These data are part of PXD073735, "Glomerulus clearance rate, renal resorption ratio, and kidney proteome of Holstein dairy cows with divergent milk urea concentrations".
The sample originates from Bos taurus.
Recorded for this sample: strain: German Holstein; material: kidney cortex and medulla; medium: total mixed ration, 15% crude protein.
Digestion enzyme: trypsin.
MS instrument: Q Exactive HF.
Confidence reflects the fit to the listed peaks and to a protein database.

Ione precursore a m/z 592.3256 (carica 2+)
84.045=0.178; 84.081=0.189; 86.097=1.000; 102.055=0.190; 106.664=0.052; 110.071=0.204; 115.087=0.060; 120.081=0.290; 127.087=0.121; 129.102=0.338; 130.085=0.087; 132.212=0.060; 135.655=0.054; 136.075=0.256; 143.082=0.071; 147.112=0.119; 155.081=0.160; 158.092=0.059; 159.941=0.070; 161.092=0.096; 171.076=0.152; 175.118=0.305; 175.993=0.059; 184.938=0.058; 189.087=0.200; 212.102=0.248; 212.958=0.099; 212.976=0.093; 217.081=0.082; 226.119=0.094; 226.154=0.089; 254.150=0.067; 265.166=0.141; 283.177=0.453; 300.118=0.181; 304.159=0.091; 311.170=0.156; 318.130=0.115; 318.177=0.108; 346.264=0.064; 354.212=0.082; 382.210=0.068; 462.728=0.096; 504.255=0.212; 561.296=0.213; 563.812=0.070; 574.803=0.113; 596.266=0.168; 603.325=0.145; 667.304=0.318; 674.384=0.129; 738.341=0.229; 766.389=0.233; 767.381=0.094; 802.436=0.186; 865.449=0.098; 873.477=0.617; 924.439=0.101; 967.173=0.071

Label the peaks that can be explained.
y1 (175.118); y5 (561.296); y6 (674.384); y7 (802.436); y8 (873.477); y11(2+) (563.812); b2 (155.081); b3 (212.102); b4 (311.170); b5 (382.210); y1-NH3 (158.092); a2 (127.087); a4 (283.177); a5 (354.212); int(PGV) (254.150); imm Q-NH3 (84.045); imm L/I (86.097)

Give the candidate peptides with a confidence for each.
GPGVAQLSIADR (0.99)

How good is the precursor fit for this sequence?
The m/z should be 592.3251 in theory, so the error is +0.8 ppm.

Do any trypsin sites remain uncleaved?
No.